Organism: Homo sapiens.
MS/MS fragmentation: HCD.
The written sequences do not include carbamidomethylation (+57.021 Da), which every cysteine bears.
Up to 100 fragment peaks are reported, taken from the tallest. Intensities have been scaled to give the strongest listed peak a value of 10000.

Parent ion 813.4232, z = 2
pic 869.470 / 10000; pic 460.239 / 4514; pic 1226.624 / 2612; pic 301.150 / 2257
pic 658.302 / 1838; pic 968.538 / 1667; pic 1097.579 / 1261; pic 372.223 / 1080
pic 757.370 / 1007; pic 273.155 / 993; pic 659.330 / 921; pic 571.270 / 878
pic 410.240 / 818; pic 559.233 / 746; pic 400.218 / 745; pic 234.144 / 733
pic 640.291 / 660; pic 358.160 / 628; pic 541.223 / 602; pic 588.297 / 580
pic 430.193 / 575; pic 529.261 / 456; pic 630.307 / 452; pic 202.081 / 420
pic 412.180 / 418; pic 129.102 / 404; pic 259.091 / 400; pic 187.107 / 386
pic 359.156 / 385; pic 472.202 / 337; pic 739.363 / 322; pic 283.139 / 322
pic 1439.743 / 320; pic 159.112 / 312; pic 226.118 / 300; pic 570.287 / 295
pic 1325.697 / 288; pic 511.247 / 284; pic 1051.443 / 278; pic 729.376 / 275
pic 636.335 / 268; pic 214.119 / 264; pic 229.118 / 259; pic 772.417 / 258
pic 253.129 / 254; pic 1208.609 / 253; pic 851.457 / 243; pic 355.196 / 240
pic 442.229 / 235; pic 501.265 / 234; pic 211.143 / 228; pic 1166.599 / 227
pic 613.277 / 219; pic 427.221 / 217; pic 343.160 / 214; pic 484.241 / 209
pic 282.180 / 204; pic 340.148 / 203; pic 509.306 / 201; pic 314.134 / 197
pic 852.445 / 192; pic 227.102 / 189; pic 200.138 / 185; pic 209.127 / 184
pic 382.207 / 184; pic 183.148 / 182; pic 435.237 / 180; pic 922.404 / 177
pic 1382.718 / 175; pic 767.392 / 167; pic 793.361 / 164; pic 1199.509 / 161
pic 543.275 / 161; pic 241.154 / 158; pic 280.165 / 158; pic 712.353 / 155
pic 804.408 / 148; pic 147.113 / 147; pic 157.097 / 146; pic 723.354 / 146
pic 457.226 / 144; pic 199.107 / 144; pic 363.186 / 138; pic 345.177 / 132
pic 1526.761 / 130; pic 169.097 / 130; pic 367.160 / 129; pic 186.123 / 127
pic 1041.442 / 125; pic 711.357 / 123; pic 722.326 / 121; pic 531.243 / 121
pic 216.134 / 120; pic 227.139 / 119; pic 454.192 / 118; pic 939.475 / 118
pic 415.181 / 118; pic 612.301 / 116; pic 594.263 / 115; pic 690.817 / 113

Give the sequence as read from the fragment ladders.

For precursor m/z 813.4232 and charge 2+: neutral mass 1624.832 Da.

In the y series, reading runs from the C-terminus and begins at water plus a proton (19.018):
y1 147.113: +128.095 = K
y2 234.144: +87.031 = S
y3 363.186: +129.042 = E
y4 460.239: +97.053 = P
y5 588.297: +128.058 = Q
y6 659.330: +71.033 = A
y7 772.417: +113.087 = L/I
y8 869.470: +97.053 = P
y9 968.538: +99.068 = V
y10 1097.579: +129.041 = E
y11 1226.624: +129.045 = E
y12 1325.697: +99.073 = V
y13 1382.718: +57.021 = G
y14 1439.743: +57.025 = G
y15 1526.761: +87.018 = S
Gap from the last y ion to MH+: 99.08 = V

Start at 1.007 (a proton) and follow the b series from the N-terminus:
b2 187.107: +186.100 = a gap that may be S + V (this step gives no order)
b ion 301.150: +114.043 = a mass that would fit N, or G + G
b ion 400.218: +99.068 = V
b ion 529.261: +129.043 = E
b ion 658.302: +129.041 = E
b ion 757.370: +99.068 = V
b ion 1166.599: +409.229 = a gap, not read here

It matches VSGGVEEVPLAQPESK, which is 1624.831 Da by calculation. Telling L from I takes more than these masses.

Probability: 0.99
Fragment annotation: {"y1 +K": 147.113, "y2 +S": 234.144, "y3 +E": 363.186, "y4 +P": 460.239, "y5 +Q": 588.297, "y6 +A": 659.330, "y7 +L": 772.417, "y8 +P": 869.470, "y8++": 435.237, "y9 +V": 968.538, "y10 +E": 1097.579, "y11 +E": 1226.624, "y12 +V": 1325.697, "y13 +G": 1382.718, "y14 +G": 1439.743, "y15 +S": 1526.761, "b2 +VS": 187.107, "b4 +GG": 301.150, "b5 +V": 400.218, "b6 +E": 529.261, "b7 +E": 658.302, "b8 +V": 757.370, "b12": 1166.599, "y1-H2O": 129.102, "y3-H2O": 345.177, "y4-H2O": 442.229, "y5-H2O": 570.287, "y5-NH3": 571.270, "y8-H2O": 851.457, "y8-NH3": 852.445, "y11-H2O": 1208.609, "b2-H2O": 169.097, "b3-H2O": 226.118, "b4-H2O": 283.139, "b5-H2O": 382.207, "b6-H2O": 511.247, "b7-H2O": 640.291, "b8-H2O": 739.363, "a2": 159.112, "a3": 216.134, "a4": 273.155, "a5": 372.223, "a6": 501.265, "a7": 630.307, "a8": 729.376, "precursor-H2O++": 804.408, "int. GV": 157.097, "int. PL-CO": 183.148, "int. PE-CO": 199.107, "int. SGG": 202.081, "int. PL": 211.143, "int. GGV": 214.119, "int. PE": 227.102, "int. VE": 229.118, "int. EE": 259.091, "int. PLA": 282.180, "int. PES": 314.134, "int. VEE-H2O": 340.148, "int. GGVE": 343.160, "int. VEE": 358.160, "int. PLAQ": 410.240, "int. GVEE": 415.181, "int. VEEV": 457.226, "int. PLAQPE": 636.335}